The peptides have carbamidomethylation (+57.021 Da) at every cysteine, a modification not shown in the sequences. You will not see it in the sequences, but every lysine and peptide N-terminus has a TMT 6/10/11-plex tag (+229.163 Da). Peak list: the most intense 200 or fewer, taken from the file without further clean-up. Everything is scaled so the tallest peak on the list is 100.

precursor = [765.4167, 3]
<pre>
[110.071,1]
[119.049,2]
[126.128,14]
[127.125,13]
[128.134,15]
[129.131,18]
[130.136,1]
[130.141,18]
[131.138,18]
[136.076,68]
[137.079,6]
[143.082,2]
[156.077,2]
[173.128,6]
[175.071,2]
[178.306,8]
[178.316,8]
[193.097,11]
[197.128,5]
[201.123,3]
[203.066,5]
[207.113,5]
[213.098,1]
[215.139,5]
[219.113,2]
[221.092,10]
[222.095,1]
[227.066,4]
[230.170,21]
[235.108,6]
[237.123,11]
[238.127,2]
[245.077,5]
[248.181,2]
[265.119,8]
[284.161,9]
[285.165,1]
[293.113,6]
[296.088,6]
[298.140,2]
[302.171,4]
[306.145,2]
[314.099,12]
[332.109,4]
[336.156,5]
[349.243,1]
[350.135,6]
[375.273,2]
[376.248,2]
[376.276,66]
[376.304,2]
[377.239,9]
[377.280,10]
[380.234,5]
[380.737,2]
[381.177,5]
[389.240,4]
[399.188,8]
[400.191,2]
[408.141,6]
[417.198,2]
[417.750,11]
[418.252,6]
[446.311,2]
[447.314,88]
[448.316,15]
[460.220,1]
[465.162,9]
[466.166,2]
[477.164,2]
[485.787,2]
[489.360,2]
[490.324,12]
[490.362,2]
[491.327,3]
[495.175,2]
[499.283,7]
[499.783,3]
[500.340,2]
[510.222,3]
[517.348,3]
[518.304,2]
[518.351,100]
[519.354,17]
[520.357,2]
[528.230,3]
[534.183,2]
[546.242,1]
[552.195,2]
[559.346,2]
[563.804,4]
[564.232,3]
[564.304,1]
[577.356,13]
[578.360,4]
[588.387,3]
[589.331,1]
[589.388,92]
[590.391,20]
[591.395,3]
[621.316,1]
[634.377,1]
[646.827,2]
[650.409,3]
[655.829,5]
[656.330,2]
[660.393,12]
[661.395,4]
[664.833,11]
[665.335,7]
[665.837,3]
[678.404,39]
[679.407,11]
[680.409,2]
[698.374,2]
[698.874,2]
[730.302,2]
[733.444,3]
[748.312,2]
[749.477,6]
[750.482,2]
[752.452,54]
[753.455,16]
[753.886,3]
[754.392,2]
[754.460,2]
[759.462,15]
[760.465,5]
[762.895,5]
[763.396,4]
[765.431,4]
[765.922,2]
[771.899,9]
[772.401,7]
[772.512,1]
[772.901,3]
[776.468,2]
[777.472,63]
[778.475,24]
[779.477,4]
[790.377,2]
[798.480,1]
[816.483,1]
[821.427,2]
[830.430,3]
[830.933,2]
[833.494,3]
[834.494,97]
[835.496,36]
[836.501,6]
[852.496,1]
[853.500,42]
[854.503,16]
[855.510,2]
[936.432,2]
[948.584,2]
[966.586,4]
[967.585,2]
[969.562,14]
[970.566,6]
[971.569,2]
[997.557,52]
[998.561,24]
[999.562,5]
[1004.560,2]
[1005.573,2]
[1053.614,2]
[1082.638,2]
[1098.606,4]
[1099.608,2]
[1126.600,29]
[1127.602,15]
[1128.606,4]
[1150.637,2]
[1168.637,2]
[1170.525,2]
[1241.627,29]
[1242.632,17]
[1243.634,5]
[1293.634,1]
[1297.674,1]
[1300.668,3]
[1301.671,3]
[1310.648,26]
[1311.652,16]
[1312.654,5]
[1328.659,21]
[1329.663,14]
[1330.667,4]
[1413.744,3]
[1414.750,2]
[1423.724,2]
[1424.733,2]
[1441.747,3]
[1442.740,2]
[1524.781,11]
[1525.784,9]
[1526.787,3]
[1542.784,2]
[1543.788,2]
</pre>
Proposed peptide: FLSTVGYEDSLTYAAAK
Posterior probability: 0.99
Also possible: none
Mods: only the fixed ones | Formula: C100[13C]8H166N20[15N]2O32 | Theoretical neutral mass: 2293.2248 Da | Intensity explained: 87% | Cleavages seen: 16 of 16 | Neutral mass: 2293.228 Da | Order taken from the database: none
Fragment ions: 126.13 = tag reporter, 127.13 = tag reporter, 128.13 = tag reporter, 129.13 = tag reporter, 130.14 = tag reporter, 130.14 = tag reporter, 131.14 = tag reporter, 136.08 = Y immonium, 137.08 = Y immonium iso1, 143.08 = int AA, 173.13 = int LS-CO, 175.07 = int DS-CO, 193.10 = int GY-CO, 197.13 = int LT-H2O, 201.12 = int LS, 203.07 = int DS, 207.11 = int YA-CO, 215.14 = int LT, 221.09 = int GY, 222.10 = int GY iso1, 227.07 = int ED-H2O, 230.17 = tag ion, 235.11 = int YA, 237.12 = int TY-CO, 238.13 = int TY-CO iso1, 245.08 = int ED, 265.12 = int TY, 284.16 = int LST-H2O, 285.17 = int LST-H2O iso1, 293.11 = int YE, 302.17 = int LST, 306.15 = int YAA, 314.10 = int EDS-H2O, 332.11 = int EDS, 336.16 = int TYA, 349.24 = a1, 350.14 = int GYE, 376.28 = y1, 377.24 = b1, 377.28 = y1 iso1, 408.14 = int YED, 417.20 = int DSLT, 447.31 = y2, 448.32 = y2 iso1, 465.16 = int GYED, 466.17 = int GYED iso1, 490.32 = b2, 491.33 = b2 iso1, 495.18 = int YEDS, 500.34 = y3-H2O, 518.30 = y8-H2O++, 518.35 = y3, 519.35 = y3 iso1, 520.36 = y3 iso2, 559.35 = b3-H2O, 577.36 = b3, 578.36 = b3 iso1, 589.39 = y4, 590.39 = y4 iso1, 591.40 = y4 iso2, 650.41 = a4, 660.39 = b4-H2O, 661.40 = b4-H2O iso1, 678.40 = b4, 679.41 = b4 iso1, 680.41 = b4 iso2, 749.48 = a5, 750.48 = a5 iso1, 752.45 = y5, 753.46 = y5 iso1, 754.46 = y5 iso2, 759.46 = b5-H2O, 760.47 = b5-H2O iso1, 777.47 = b5, 778.48 = b5 iso1, 779.48 = b5 iso2, 816.48 = b6-H2O, 834.49 = b6, 835.50 = b6 iso1, 836.50 = b6 iso2, 853.50 = y6, 854.50 = y6 iso1, 855.51 = y6 iso2, 966.59 = y7, 967.59 = y7 iso1, 969.56 = a7, 970.57 = a7 iso1, 971.57 = a7 iso2, 997.56 = b7, 998.56 = b7 iso1, 999.56 = b7 iso2, 1053.61 = y8, 1098.61 = a8, 1099.61 = a8 iso1, 1126.60 = b8, 1127.60 = b8 iso1, 1128.61 = b8 iso2, 1150.64 = y9-H2O, 1168.64 = y9, 1241.63 = b9, 1242.63 = b9 iso1, 1243.63 = b9 iso2, 1300.67 = a10, 1301.67 = a10 iso1, 1310.65 = b10-H2O, 1311.65 = b10-H2O iso1, 1312.65 = b10-H2O iso2, 1328.66 = b10, 1329.66 = b10 iso1, 1330.67 = b10 iso2, 1413.74 = a11, 1414.75 = a11 iso1, 1423.72 = b11-H2O, 1424.73 = b11-H2O iso1, 1441.75 = b11, 1442.74 = b11 iso1, 1524.78 = b12-H2O, 1525.78 = b12-H2O iso1, 1526.79 = b12-H2O iso2, 1542.78 = b12, 1543.79 = b12 iso1

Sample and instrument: The sample is from Arabidopsis thaliana. Sample conditions: strain: Col-4; material: seedlings; genotype: wild type; medium: half-strength Murashige and Skoog, 1% sucrose, agar; fraction: 5. Peptides were generated by digestion with trypsin. MS/MS on Orbitrap Fusion Lumos, fragmentation by HCD.